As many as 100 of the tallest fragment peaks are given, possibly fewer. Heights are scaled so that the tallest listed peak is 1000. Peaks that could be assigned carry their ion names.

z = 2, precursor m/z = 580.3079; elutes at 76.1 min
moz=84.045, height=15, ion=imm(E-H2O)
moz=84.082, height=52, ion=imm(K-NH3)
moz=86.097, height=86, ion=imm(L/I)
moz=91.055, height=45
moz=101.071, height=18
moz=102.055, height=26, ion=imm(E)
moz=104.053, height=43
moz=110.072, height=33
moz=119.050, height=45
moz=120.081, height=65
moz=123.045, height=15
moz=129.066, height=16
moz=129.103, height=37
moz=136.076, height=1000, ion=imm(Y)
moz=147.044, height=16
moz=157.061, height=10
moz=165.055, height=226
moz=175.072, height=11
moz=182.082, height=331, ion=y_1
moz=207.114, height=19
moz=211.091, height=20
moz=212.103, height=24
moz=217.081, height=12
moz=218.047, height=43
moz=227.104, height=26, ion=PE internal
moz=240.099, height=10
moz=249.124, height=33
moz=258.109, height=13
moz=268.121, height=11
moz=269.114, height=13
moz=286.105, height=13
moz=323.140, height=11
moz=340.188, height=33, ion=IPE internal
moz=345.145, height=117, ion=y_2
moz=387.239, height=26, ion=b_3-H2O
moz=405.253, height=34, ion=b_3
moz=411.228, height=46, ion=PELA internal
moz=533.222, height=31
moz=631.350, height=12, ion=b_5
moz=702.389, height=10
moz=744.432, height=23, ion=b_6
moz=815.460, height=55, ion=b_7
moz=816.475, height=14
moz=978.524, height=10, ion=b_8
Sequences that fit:
* KYIPELAYY	0.99
Molecular formula: C58H82N10O15
Monoisotopic mass: 1158.5961 Da
Bonds covered: 5 of 8
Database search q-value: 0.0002
Protein: Condensin-2 complex subunit D3 (NCAPD3, P42695)
Protein positions: 271-279
Organism: Homo sapiens
Neutral mass: 1158.601 Da
Order not shown by the fragments: K1-I3, P4-E5

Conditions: Organism of origin: Homo sapiens. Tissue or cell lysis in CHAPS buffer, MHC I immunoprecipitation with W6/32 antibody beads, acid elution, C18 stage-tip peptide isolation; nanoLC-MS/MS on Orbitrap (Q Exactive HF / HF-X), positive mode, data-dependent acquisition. Sample details: extract: MHC class I immunoprecipitated peptides. Undigested sample; no protease applied.